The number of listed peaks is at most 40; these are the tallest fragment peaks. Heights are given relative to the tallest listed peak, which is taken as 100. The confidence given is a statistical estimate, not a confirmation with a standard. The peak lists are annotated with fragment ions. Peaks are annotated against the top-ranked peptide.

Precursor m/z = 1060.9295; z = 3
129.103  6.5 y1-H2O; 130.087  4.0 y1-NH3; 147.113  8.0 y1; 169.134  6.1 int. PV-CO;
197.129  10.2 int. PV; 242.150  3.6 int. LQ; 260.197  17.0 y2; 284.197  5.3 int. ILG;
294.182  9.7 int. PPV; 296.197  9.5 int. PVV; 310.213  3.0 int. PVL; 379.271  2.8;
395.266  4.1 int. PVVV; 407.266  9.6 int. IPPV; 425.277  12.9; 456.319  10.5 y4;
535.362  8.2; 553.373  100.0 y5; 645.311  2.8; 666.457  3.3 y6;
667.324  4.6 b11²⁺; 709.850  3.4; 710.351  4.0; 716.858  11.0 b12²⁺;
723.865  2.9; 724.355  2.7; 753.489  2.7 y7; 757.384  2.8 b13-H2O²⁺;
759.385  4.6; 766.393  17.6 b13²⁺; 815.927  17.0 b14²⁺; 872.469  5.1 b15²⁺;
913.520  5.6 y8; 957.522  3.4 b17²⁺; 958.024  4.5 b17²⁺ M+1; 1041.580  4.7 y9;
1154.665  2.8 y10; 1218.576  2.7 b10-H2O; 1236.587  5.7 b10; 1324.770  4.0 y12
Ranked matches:
1. LALC[Carbamidomethyl]EHPQWTPVVVILGLLQC[Carbamidomethyl]SIPPVLK 99%
Modified residues: carbamidomethylation on C4 and carbamidomethylation on C21; Molecular formula: C148H242N36O37S2; Calculated monoisotopic mass: 3179.7603 Da; Precursor mass error: +2.0 ppm; Protein match: Nuclear pore complex protein Nup205 (NUP205, Q92621); Location: 616-643; Protein's organism: Homo sapiens; Observed mass: 3179.767 Da; Residues whose order the peaks leave open: L1-T10, P25-V26

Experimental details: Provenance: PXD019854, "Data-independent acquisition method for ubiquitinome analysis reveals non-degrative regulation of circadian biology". The biological source of the sample is Homo sapiens. Conditions of this sample: strain: U2OS; material: cells; treatment: MG132 (proteasome inhibitor); dose: 10 µM; time: 4 h; medium: DMEM with 10% fetal bovine serum; extract: diGly (K-ε-GG) antibody enrichment; fraction: pool P2. Digestion protease: trypsin. The measurements used Q Exactive as the mass spectrometer and HCD for fragmentation.